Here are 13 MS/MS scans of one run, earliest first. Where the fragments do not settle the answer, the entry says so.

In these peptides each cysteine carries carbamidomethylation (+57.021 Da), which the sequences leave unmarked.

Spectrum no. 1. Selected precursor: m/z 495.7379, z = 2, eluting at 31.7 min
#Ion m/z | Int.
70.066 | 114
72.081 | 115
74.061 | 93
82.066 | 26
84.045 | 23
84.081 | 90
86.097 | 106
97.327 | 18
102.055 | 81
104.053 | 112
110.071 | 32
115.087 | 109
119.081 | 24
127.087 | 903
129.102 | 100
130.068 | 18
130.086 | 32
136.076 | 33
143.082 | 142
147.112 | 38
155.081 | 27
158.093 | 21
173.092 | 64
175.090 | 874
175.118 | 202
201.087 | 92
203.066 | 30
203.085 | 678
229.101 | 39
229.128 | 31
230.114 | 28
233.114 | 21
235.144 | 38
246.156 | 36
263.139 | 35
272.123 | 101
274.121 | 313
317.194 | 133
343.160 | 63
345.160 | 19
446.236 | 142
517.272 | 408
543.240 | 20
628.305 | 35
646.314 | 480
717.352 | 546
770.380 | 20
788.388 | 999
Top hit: AMAAEAEAAR
Confidence: 99%
Annotation: 175.118 (y1), 246.156 (y2), 317.194 (y3), 446.236 (y4), 517.272 (y5), 646.314 (y6), 717.352 (y7), 788.388 (y8), 203.085 (b2), 274.121 (b3), 345.160 (b4), 158.093 (y1-NH3), 229.128 (y2-NH3), 628.305 (y6-H2O), 770.380 (y8-H2O), 175.090 (a2), 115.087 (internal-AA-CO), 143.082 (internal-AA), 173.092 (internal-AE-CO), 201.087 (internal-AE), 272.123 (internal-AAE), 343.160 (internal-AAEA), 84.045 (immonium E-H2O), 102.055 (immonium E), 104.053 (immonium M)

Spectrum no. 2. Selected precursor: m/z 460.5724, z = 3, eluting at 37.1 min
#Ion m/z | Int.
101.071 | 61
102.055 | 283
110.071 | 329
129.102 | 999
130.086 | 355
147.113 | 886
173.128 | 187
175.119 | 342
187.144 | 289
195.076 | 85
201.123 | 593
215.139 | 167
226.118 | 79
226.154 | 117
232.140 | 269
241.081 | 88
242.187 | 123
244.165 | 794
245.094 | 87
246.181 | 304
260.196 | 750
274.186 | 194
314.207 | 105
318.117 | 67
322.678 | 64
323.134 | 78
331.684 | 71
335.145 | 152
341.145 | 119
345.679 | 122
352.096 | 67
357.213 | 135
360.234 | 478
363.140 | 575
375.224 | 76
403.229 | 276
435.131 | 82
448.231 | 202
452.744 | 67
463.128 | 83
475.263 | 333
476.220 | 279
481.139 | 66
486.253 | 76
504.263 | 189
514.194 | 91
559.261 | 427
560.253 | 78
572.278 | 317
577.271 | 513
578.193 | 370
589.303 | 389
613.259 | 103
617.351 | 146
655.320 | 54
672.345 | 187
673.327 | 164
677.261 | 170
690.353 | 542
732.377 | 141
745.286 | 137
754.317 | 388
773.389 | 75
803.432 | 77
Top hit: [-17.0265]-QNHITITNDKGR
Confidence: 99%
Annotation: 175.119 (y1), 232.140 (y2), 360.234 (y3), 475.263 (y4), 589.303 (y5), 803.432 (y7), 452.744 (y8++), 363.140 (b3), 476.220 (b4), 577.271 (b5), 690.353 (b6), 345.679 (b6++), 572.278 (y5-NH3), 559.261 (b5-H2O), 672.345 (b6-H2O), 673.327 (b6-NH3), 773.389 (b7-H2O), 335.145 (a3), 448.231 (a4), 101.071 (immonium Q), 110.071 (immonium H)

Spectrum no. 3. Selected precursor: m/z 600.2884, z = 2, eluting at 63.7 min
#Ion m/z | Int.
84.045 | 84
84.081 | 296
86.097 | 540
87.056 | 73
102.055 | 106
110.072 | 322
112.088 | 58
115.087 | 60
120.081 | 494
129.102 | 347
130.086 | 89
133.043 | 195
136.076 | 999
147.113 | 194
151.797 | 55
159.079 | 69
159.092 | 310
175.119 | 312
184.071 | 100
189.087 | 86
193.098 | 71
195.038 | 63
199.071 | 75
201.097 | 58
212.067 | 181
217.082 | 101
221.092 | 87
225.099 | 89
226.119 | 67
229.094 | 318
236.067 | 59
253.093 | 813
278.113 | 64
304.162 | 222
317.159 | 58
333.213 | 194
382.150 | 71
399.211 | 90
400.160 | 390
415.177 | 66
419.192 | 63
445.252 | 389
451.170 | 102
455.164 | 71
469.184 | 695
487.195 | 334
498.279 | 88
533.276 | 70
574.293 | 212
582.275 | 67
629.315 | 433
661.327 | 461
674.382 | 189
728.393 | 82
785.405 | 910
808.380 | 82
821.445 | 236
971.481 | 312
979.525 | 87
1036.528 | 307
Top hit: NNWGVMVSHR
Confidence: 99%
Annotation: 175.119 (y1), 399.211 (y3), 498.279 (y4), 629.315 (y5), 728.393 (y6), 785.405 (y7), 971.481 (y8), 229.094 (b2), 415.177 (b3), 212.067 (b2-NH3), 455.164 (b4-NH3), 87.056 (a1), 201.097 (a2), 110.072 (immonium H), 112.088 (immonium R-NH3), 159.092 (immonium W)

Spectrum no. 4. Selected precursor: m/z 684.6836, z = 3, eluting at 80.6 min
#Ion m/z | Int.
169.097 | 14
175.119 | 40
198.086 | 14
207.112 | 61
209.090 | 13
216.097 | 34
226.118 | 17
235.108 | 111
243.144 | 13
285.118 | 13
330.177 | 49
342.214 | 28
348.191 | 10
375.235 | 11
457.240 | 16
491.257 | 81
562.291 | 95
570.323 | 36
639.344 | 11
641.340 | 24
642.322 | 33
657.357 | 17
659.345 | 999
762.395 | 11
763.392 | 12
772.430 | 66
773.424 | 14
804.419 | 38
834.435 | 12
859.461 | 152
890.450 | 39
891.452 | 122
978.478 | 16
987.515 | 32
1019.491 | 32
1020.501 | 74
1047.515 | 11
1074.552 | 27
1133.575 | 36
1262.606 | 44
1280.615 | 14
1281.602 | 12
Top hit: NKVDLSFSSSQSLPASQTR
Confidence: 99%
Annotation: 175.119 (y1), 491.257 (y4), 562.291 (y5), 659.345 (y6), 330.177 (y6++), 772.430 (y7), 859.461 (y8), 987.515 (y9), 1074.552 (y10), 243.144 (b2), 342.214 (b3), 457.240 (b4), 570.323 (b5), 657.357 (b6), 804.419 (b7), 891.452 (b8), 978.478 (b9), 1280.615 (b12), 641.340 (y6-H2O), 642.322 (y6-NH3), 226.118 (b2-NH3), 639.344 (b6-H2O), 1047.515 (b10-H2O), 1262.606 (b12-H2O), 169.097 (internal-PA), 198.086 (internal-SQ-H2O), 207.112 (internal-SF-CO), 216.097 (internal-SQ), 235.108 (internal-SF), 348.191 (internal-LSF)

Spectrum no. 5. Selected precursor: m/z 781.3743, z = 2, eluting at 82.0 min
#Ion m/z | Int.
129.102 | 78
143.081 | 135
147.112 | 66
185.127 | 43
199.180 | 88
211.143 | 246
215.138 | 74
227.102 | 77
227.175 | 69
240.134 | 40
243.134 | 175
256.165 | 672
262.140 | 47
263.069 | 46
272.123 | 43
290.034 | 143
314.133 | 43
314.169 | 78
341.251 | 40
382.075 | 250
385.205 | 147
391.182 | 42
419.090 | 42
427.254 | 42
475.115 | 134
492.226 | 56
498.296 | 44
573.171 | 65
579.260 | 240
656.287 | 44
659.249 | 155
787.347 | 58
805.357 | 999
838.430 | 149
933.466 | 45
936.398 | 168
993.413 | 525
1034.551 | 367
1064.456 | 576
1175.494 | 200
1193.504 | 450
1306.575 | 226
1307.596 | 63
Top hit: AALLEAGMPESTEDK
Confidence: 99%
Annotation: 147.112 (y1), 262.140 (y2), 391.182 (y3), 492.226 (y4), 579.260 (y5), 805.357 (y7), 936.398 (y8), 993.413 (y9), 1064.456 (y10), 1193.504 (y11), 1306.575 (y12), 143.081 (b2), 256.165 (b3), 498.296 (b5), 129.102 (y1-H2O), 787.347 (y7-H2O), 1175.494 (y11-H2O), 185.127 (internal-AL), 199.180 (internal-LL-CO), 215.138 (internal-LE-CO), 227.102 (internal-PE), 227.175 (internal-LL), 243.134 (internal-LE), 314.133 (internal-PES), 314.169 (internal-LEA), 427.254 (internal-ALLE), 659.249 (internal-PESTED)

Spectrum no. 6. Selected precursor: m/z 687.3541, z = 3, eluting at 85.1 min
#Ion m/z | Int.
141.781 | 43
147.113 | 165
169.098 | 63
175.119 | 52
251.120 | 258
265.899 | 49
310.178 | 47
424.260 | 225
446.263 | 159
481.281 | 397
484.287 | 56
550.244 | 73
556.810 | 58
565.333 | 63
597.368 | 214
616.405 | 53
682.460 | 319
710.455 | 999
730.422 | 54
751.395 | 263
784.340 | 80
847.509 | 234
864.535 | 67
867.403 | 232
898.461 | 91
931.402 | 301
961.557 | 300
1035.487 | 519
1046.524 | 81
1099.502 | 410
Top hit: VRVELLHNPAFCSM[+15.9949]ATAK
Confidence: 90%
Annotation: 147.113 (y1), 784.340 (y7), 931.402 (y8), 1099.502 (y10), 550.244 (y10++), 484.287 (b4), 597.368 (b5), 710.455 (b6), 847.509 (b7), 424.260 (b7++), 961.557 (b8), 481.281 (b8++), 565.333 (b10++), 867.403 (y8-CH4SO), 1035.487 (y10-CH4SO), 556.810 (b10-NH3++), 682.460 (a6), 169.098 (internal-PA)

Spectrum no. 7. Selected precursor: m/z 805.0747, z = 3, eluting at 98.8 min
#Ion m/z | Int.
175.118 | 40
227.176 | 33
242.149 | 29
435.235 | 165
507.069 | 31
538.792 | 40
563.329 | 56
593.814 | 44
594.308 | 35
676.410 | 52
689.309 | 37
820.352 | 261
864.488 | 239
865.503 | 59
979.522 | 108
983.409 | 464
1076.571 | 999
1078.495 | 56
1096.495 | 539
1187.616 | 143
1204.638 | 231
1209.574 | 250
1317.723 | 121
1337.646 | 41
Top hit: KGGETSEMYLIQPDTSIKPYR
Confidence: 99%
Annotation: 175.118 (y1), 435.235 (y3), 563.329 (y4), 676.410 (y5), 864.488 (y7), 979.522 (y8), 1076.571 (y9), 538.792 (y9++), 1204.638 (y10), 1317.723 (y11), 689.309 (b7), 820.352 (b8), 983.409 (b9), 1096.495 (b10), 1209.574 (b11), 1337.646 (b12), 1187.616 (y10-NH3), 593.814 (y10-H2O++), 594.308 (y10-NH3++), 1078.495 (b10-H2O), 227.176 (internal-LI), 242.149 (internal-IQ)

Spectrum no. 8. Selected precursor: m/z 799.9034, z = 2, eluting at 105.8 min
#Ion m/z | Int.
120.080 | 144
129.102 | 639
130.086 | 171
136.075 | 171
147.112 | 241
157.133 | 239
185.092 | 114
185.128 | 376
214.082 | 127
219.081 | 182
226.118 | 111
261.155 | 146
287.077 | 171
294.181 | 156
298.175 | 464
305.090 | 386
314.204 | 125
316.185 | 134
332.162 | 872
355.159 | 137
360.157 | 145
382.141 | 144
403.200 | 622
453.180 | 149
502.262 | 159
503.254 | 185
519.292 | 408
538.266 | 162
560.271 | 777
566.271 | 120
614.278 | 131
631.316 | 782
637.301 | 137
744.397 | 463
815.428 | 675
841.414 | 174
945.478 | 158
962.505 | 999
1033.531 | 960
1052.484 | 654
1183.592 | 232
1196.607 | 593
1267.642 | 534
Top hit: ALM[+15.9949]AYAFALAGNQNK
Confidence: 99%
Annotation: 147.112 (y1), 261.155 (y2), 503.254 (y4), 560.271 (y5), 631.316 (y6), 744.397 (y7), 815.428 (y8), 962.505 (y9), 1033.531 (y10), 1196.607 (y11), 1267.642 (y12), 185.128 (b2), 332.162 (b3), 403.200 (b4), 566.271 (b5), 637.301 (b6), 129.102 (y1-H2O), 130.086 (y1-NH3), 614.278 (y6-NH3), 945.478 (y9-NH3), 502.262 (b5-CH4SO), 157.133 (a2), 538.266 (a5), 219.081 (internal-M[+15.9949]A), 382.141 (internal-M[+15.9949]AY), 453.180 (internal-M[+15.9949]AYA), 120.080 (immonium F), 136.075 (immonium Y)

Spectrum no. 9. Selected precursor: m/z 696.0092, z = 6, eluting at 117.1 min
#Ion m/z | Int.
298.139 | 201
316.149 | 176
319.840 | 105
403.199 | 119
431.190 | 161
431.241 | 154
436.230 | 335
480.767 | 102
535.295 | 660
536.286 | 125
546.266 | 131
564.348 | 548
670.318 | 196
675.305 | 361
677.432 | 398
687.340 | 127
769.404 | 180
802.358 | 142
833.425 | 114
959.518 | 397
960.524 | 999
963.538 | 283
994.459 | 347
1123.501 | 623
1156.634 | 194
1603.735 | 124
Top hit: AQVHVSEEGGEPEAMLQVLGPKPALPEGTEDTAKEDAANR
Confidence: 60%
Competing matches: none of these (40%)
Annotation: 431.241 (y4), 546.266 (y5), 675.305 (y6), 1603.735 (y15), 802.358 (y15++), 436.230 (b4), 535.295 (b5), 994.459 (b10), 1123.501 (b11), 298.139 (internal-PEA), 316.149 (internal-VSE), 670.318 (internal-PEAMLQ)

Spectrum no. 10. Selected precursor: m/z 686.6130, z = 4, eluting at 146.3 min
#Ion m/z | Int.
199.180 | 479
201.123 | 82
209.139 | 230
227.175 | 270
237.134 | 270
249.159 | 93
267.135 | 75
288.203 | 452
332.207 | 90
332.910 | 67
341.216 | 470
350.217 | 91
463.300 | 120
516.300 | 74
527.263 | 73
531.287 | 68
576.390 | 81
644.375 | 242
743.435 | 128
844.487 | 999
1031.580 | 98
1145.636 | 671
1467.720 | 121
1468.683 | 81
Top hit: HVIIIMTDGLHNMGGNPVTVIQDIR
Confidence: 90%
Annotation: 288.203 (y2), 531.287 (y4), 644.375 (y5), 743.435 (y6), 844.487 (y7), 237.134 (b2), 350.217 (b3), 463.300 (b4), 576.390 (b5), 332.207 (b3-H2O), 209.139 (a2), 199.180 (internal-II-CO), 201.123 (internal-VT), 227.175 (internal-II), 341.216 (internal-VIQ)

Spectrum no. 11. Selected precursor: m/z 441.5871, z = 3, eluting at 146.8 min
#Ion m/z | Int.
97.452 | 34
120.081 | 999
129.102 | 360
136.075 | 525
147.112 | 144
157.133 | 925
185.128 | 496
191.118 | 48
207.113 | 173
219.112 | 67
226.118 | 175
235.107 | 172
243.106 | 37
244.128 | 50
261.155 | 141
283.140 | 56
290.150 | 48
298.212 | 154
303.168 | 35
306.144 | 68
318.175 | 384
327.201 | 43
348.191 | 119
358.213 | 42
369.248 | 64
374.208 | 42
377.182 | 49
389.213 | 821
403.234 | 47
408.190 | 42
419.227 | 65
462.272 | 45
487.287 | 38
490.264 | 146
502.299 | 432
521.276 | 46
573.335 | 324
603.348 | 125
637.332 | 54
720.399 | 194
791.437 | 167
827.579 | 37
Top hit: ALLAYAFALAGNK
Confidence: 99%
Annotation: 147.112 (y1), 261.155 (y2), 318.175 (y3), 389.213 (y4), 502.299 (y5), 573.335 (y6), 720.399 (y7), 791.437 (y8), 185.128 (b2), 298.212 (b3), 369.248 (b4), 603.348 (b6), 129.102 (y1-H2O), 244.128 (y2-NH3), 157.133 (a2), 191.118 (internal-AF-CO), 207.113 (internal-AY-CO), 219.112 (internal-AF), 235.107 (internal-AY), 243.106 (internal-AGN), 290.150 (internal-AFA), 306.144 (internal-AYA), 348.191 (internal-LAY), 403.234 (internal-AFAL), 419.227 (internal-LAYA), 120.081 (immonium F), 136.075 (immonium Y)

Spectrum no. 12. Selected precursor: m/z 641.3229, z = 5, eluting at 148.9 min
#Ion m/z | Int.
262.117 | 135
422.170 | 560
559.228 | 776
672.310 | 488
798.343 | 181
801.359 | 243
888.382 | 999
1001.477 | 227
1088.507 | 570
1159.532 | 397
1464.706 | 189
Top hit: VITAFNDGLNHLDSLKGTFASLSELHCDK
Confidence: 90%
Annotation: 422.170 (y3), 559.228 (y4), 672.310 (y5), 801.359 (y6), 888.382 (y7), 1001.477 (y8), 1088.507 (y9), 1159.532 (y10), 1464.706 (y13), 262.117 (internal-FN)

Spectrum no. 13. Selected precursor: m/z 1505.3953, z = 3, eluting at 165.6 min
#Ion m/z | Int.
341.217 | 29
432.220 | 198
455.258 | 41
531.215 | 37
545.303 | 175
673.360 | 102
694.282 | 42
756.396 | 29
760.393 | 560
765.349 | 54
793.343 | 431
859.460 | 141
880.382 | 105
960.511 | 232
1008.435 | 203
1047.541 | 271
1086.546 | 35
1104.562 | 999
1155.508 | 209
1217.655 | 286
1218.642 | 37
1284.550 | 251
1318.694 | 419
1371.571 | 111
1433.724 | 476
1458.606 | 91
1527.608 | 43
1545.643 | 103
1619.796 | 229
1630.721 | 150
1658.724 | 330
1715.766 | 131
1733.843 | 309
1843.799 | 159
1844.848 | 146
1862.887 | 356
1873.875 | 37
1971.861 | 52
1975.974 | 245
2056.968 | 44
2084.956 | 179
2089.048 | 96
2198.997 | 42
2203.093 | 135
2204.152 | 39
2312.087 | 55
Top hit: DSGRDYVSQFESSSLGQQLNLNLLENWDTLGSTVSQLQER
Confidence: 99%
Annotation: 432.220 (y3), 545.303 (y4), 673.360 (y5), 760.393 (y6), 859.460 (y7), 960.511 (y8), 1047.541 (y9), 1104.562 (y10), 1217.655 (y11), 1318.694 (y12), 1433.724 (y13), 1619.796 (y14), 1733.843 (y15), 1862.887 (y16), 1975.974 (y17), 2089.048 (y18), 2203.093 (y19), 531.215 (b5), 694.282 (b6), 793.343 (b7), 880.382 (b8), 1008.435 (b9), 1155.508 (b10), 1284.550 (b11), 1371.571 (b12), 1458.606 (b13), 1545.643 (b14), 1658.724 (b15), 1715.766 (b16), 1843.799 (b17), 1971.861 (b18), 2084.956 (b19), 2198.997 (b20), 2312.087 (b21), 1086.546 (y10-H2O), 765.349 (a7), 341.217 (internal-LNL), 455.258 (internal-LNLN)

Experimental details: The protein sample was treated with trypsin for digestion. MS used: Q Exactive Plus.